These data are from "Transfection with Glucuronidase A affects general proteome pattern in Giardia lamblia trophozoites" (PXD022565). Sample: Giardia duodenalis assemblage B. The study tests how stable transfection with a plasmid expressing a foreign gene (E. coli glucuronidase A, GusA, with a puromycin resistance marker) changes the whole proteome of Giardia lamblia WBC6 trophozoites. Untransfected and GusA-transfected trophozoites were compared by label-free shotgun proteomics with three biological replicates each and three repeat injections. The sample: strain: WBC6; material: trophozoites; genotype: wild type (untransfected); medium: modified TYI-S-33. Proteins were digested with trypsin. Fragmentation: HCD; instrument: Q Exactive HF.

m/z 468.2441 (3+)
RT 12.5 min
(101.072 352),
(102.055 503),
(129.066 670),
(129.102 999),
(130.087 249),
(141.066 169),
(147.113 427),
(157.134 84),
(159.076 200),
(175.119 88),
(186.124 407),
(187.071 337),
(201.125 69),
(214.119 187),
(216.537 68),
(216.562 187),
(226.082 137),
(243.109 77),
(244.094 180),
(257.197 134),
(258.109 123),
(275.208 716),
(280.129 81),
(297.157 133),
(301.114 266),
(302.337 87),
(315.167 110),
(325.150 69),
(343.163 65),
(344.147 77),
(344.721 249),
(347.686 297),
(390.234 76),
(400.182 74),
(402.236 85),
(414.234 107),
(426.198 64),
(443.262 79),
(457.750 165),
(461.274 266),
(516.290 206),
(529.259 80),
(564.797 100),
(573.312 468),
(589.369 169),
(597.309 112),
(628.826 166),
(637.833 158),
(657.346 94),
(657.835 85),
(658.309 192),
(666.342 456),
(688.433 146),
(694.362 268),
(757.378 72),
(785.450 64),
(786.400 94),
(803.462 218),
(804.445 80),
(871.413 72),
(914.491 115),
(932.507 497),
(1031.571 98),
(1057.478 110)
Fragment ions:
129.102 → y1-H2O
275.208 → y2
129.066 → b2
102.055 → immonium E
932.507 → y8
573.312 → y10++
666.342 → y12++
147.113 → y1
186.124 → NV-CO internal
101.072 → a2
187.071 → GE internal
461.274 → y4
301.114 → GEN internal
344.721 → y6++
130.087 → y1-NH3
803.462 → y7
516.290 → y9++
159.076 → GE-CO internal
214.119 → NV internal
244.094 → EN internal
589.369 → y5
628.826 → y11-H2O++
457.750 → y8-H2O++
637.833 → y11++
688.433 → y6
226.082 → EN-H2O internal
257.197 → y2-H2O
258.109 → b3
914.491 → y8-H2O
315.167 → KAD internal
414.234 → DVKA internal
564.797 → y10-NH3++
1031.571 → y9
657.346 → y12-H2O++
402.236 → y7++
657.835 → y12-NH3++
443.262 → y4-H2O
344.147 → VED internal
390.234 → y3
400.182 → GENV internal
325.150 → ENV-H2O internal
343.163 → ENV internal
785.450 → y7-H2O
ID: AGENVEDVKADKK
Est. probability: 0.99
Mass error: +0.4 ppm | Matched intensity: 81% | Bonds covered: 12 of 12 | Observed mass: 1401.710 Da | Residues the ladder does not order: none